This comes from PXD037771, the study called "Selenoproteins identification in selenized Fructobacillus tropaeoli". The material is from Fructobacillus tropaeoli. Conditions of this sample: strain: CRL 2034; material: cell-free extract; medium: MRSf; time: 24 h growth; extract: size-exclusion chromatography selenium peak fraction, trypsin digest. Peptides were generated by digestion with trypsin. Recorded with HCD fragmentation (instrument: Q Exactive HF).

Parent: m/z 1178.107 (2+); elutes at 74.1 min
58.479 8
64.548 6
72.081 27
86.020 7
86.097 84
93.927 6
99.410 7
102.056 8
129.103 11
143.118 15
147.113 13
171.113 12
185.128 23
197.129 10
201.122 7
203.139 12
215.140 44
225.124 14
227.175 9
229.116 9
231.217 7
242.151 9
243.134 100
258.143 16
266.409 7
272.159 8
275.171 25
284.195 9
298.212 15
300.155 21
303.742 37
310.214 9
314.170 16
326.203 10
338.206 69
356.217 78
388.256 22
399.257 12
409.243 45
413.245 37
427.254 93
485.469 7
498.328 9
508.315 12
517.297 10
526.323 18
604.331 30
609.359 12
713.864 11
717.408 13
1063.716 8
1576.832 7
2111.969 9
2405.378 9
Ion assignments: imm. V at 72.081, imm. L/I at 86.097, a1 at 102.056, y1-H2O at 129.103, int AV-CO at 143.118, y1 at 147.113, int AV at 171.113, int LA at 185.128, int VT at 201.122, a2 at 215.140, b2-H2O at 225.124, int LL at 227.175, int IQ at 242.151, b2 at 243.134, y2-NH3 at 258.143, int AVT at 272.159, y2 at 275.171, int LAV at 284.195, int LLA at 298.212, b3-H2O at 338.206, b3 at 356.217, y3 at 388.256, a4 at 399.257, b4-H2O at 409.243, b4 at 427.254, a5 at 498.328, b5-H2O at 508.315, y4 at 517.297, b5 at 526.323, y5 at 604.331, b6-H2O at 609.359, y6 at 717.408
Assignment: ELLAVTDTLTAESYMLSEIQK, 99%
Calculated mass: 2354.1927 Da | Matched intensity: 77% | Bonds covered: 10 of 20 | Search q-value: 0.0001 | Protein match: DNA-directed RNA polymerase subunit beta' (rpoC, A0A3F3H2A3) | Measured neutral mass: 2354.199 Da | Stretches of unproven order: E1-L2, T6-M15